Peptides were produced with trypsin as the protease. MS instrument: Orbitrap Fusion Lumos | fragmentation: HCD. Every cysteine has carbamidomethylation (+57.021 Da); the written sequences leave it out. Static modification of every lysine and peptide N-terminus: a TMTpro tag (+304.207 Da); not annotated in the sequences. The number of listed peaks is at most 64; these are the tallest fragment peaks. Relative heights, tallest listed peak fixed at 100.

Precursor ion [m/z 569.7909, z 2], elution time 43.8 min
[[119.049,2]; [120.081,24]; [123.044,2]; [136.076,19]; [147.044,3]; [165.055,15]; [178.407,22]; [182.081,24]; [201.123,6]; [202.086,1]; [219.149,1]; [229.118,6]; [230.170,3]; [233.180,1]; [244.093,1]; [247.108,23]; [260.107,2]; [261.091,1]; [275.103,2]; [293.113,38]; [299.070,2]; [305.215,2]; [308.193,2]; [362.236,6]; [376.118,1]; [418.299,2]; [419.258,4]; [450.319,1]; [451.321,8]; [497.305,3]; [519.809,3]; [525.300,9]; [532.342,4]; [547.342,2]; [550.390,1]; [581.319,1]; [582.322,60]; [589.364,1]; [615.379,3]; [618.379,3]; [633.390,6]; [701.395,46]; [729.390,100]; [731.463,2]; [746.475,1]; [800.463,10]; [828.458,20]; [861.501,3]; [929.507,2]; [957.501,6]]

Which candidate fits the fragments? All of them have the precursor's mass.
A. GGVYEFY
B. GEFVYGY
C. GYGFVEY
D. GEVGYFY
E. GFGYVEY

GYGFVEY, candidate C.

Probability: 0.98
Peak identities:
y1: 182.08
b1: 362.24
b2: 525.30
b3: 582.32
b4: 729.39
b5: 828.46
b6: 957.50
y2-H2O: 293.11
a2: 497.31
a4: 701.40
a5: 800.46
a6: 929.51
internal-VE-CO: 201.12
internal-VE: 229.12
imm(F): 120.08
imm(Y): 136.08
cleaved tag: 305.22